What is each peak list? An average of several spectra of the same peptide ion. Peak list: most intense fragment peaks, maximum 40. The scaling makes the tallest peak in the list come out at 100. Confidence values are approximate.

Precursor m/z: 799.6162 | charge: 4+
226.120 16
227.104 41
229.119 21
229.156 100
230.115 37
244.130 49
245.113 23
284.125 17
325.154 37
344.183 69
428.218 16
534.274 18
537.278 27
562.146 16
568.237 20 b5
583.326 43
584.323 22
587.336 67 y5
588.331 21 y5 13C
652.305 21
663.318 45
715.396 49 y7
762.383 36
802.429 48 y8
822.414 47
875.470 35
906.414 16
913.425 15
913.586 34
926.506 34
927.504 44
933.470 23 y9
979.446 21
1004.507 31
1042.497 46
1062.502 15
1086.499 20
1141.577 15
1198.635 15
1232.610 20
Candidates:
  E[Glu->pyro-Glu]NLNDVM[Oxidation]AELGMTEGFDVGLEMSGAPPAFR, probability 0.40
  E[Glu->pyro-Glu]NLNDVMAELGM[Oxidation]TEGFDVGLEMSGAPPAFR, probability 0.20
Same sequence; the site is what is uncertain.

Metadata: The sample material stems from Escherichia coli. Fragmentation | HCD.